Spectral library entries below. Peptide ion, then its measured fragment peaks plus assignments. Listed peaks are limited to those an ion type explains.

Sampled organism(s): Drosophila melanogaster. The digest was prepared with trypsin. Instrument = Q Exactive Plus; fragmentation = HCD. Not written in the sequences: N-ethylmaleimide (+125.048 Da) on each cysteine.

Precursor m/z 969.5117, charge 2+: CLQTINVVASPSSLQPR
1254.681 -> 1.000 (y12)
1041.569 -> 0.992 (y10)
553.244 -> 0.908 (b4-H2O)
897.450 -> 0.849 (b7)
942.501 -> 0.832 (y9)
784.432 -> 0.788 (y7)
871.464 -> 0.707 (y8)
666.329 -> 0.613 (b5-H2O)
571.255 -> 0.526 (b4)
470.207 -> 0.352 (b3)
272.172 -> 0.350 (y2)
1140.639 -> 0.249 (y11)
342.148 -> 0.224 (b2)
684.340 -> 0.152 (b5)
1367.767 -> 0.145 (y13)
175.119 -> 0.144 (y1)
400.231 -> 0.128 (y3)
212.103 -> 0.123 (int. QT-H2O)
314.154 -> 0.112 (a2)
1468.817 -> 0.090 (y14)
798.381 -> 0.090 (b6)
780.372 -> 0.071 (b6-H2O)
656.344 -> 0.063 (a5)
1237.662 -> 0.058 (y12-NH3)
215.139 -> 0.047 (int. TI)
513.315 -> 0.047 (y4)
600.348 -> 0.046 (y5)
228.135 -> 0.045 (int. IN)
879.441 -> 0.043 (b7-H2O)
187.144 -> 0.039 (int. TI-CO)
230.114 -> 0.037 (int. QT)
996.520 -> 0.037 (b8)
543.260 -> 0.037 (a4)
428.250 -> 0.034 (int. TINV)
924.489 -> 0.034 (y9-H2O)
Posterior probability: 99%

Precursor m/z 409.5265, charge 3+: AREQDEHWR
305.148 -> 1.000 (y4-H2O²⁺)
361.198 -> 0.978 (y2)
600.274 -> 0.977 (b5)
110.072 -> 0.656 (immonium H)
249.632 -> 0.646 (y3²⁺)
498.257 -> 0.451 (y3)
175.119 -> 0.415 (y1)
403.524 -> 0.382 (p-H2O³⁺)
729.317 -> 0.350 (b6)
314.154 -> 0.328 (y4²⁺)
102.055 -> 0.253 (immonium E)
249.098 -> 0.214 (int. EH-H2O)
211.119 -> 0.125 (b2-NH3)
159.092 -> 0.104 (immonium W)
357.188 -> 0.097 (b3)
267.109 -> 0.095 (int. EH)
112.087 -> 0.091 (immonium R-NH3)
433.691 -> 0.088 (b7²⁺)
583.247 -> 0.084 (b5-NH3)
627.300 -> 0.081 (y4)
491.213 -> 0.078 (y7-H2O²⁺)
88.040 -> 0.074 (immonium D)
485.246 -> 0.071 (b4)
569.755 -> 0.070 (y8-NH3²⁺)
300.640 -> 0.068 (b5²⁺)
701.323 -> 0.064 (a6)
228.146 -> 0.062 (b2)
742.330 -> 0.055 (y5)
344.172 -> 0.047 (y2-NH3)
Posterior probability: 99%

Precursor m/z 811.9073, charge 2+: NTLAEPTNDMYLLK
1094.555 -> 1.000 (y9)
216.098 -> 0.443 (b2)
1294.637 -> 0.357 (y11)
329.182 -> 0.338 (b3)
1223.599 -> 0.272 (y10)
400.219 -> 0.219 (b4)
311.172 -> 0.215 (b3-H2O)
188.103 -> 0.136 (a2)
547.782 -> 0.123 (y9²⁺)
198.087 -> 0.114 (b2-H2O)
301.187 -> 0.112 (a3)
147.113 -> 0.111 (y1)
1407.717 -> 0.105 (y12)
185.129 -> 0.102 (int. LA)
1205.588 -> 0.093 (y10-H2O)
314.171 -> 0.090 (int. LAE)
136.076 -> 0.077 (immonium Y)
129.102 -> 0.073 (y1-H2O)
667.385 -> 0.064 (y5)
130.086 -> 0.058 (y1-NH3)
201.087 -> 0.057 (int. AE)
382.208 -> 0.057 (b4-H2O)
428.179 -> 0.054 (int. PTND)
187.144 -> 0.054 (int. TL-CO)
312.155 -> 0.052 (b3-NH3)
511.252 -> 0.051 (b5-H2O)
529.263 -> 0.051 (b5)
215.139 -> 0.050 (int. TL)
536.345 -> 0.049 (y4)
260.197 -> 0.048 (y2)
157.134 -> 0.044 (int. LA-CO)
373.281 -> 0.043 (y3)
722.285 -> 0.040 (int. PTNDMY)
286.177 -> 0.039 (int. TLA)
997.504 -> 0.038 (y8)
197.129 -> 0.037 (int. TL-H2O)
1076.545 -> 0.036 (y9-H2O)
383.191 -> 0.036 (b4-NH3)
896.456 -> 0.035 (y7)
Posterior probability: 99%

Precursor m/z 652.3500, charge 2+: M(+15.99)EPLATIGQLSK
1027.615 -> 1.000 (y10)
514.311 -> 0.513 (y10²⁺)
249.090 -> 0.467 (a2)
277.086 -> 0.422 (b2)
817.479 -> 0.401 (y8)
147.113 -> 0.298 (y1)
129.103 -> 0.298 (y1-H2O)
746.439 -> 0.234 (y7)
259.075 -> 0.217 (b2-H2O)
930.563 -> 0.147 (y9)
532.309 -> 0.142 (y5)
645.394 -> 0.117 (y6)
130.086 -> 0.116 (y1-NH3)
620.351 -> 0.102 (p-CH4SO²⁺)
102.055 -> 0.093 (immonium E)
Posterior probability: 99%

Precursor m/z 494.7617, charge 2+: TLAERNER
187.144 -> 1.000 (a2)
86.097 -> 0.971 (immonium L/I)
175.119 -> 0.885 (y1)
757.359 -> 0.559 (y6-NH3)
486.249 -> 0.452 (p-NH3²⁺)
215.139 -> 0.445 (b2)
287.657 -> 0.388 (y4²⁺)
814.406 -> 0.272 (b7)
112.087 -> 0.221 (immonium R-NH3)
485.757 -> 0.207 (p-H2O²⁺)
557.281 -> 0.104 (y4-NH3)
444.240 -> 0.101 (y7²⁺)
686.320 -> 0.094 (y5-NH3)
435.725 -> 0.084 (y7-NH3²⁺)
786.411 -> 0.075 (a7)
74.061 -> 0.073 (a1)
774.385 -> 0.070 (y6)
201.087 -> 0.067 (int. AE)
401.179 -> 0.063 (y3-NH3)
84.045 -> 0.056 (immonium E-H2O)
102.055 -> 0.049 (immonium E)
Posterior probability: 95%